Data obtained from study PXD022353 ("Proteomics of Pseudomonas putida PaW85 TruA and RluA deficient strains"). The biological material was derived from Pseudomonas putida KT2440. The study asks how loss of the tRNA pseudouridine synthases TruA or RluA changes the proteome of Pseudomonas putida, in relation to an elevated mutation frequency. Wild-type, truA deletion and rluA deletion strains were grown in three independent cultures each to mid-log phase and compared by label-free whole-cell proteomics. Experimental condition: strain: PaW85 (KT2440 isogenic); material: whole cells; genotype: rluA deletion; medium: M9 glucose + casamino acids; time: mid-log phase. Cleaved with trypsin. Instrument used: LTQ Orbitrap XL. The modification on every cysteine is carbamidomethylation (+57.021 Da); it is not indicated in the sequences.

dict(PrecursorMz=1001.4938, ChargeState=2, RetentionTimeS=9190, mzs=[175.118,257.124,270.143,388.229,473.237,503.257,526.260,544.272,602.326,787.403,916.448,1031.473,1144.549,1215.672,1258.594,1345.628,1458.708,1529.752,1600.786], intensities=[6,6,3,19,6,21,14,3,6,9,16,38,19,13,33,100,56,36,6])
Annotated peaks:
- y1 +R, 175.118
- y3 +NV, 388.229
- y4 +D, 503.257
- y5 +V, 602.326
- y7 +NA, 787.403
- y8 +E, 916.448
- y9 +D, 1031.473
- y10 +L, 1144.549
- y11 +N, 1258.594
- y12 +S, 1345.628
- y13 +L, 1458.708
- y14 +A, 1529.752
- y15 +A, 1600.786
- b5, 473.237
- b6 +A, 544.272
- b3-H2O, 270.143
- b6-H2O, 526.260
- int(NAA), 257.124
Candidate peptides: {"TSVNAALSNLDENAVDNVR": 0.99}
Chemical formula: C81H136N26O33; Bonds covered: 13 of 18; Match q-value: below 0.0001; Taxon: Pseudomonas putida; Precursor neutral mass: 2000.973 Da; Order taken from the database: T1-N4, N13-A14, N17-V18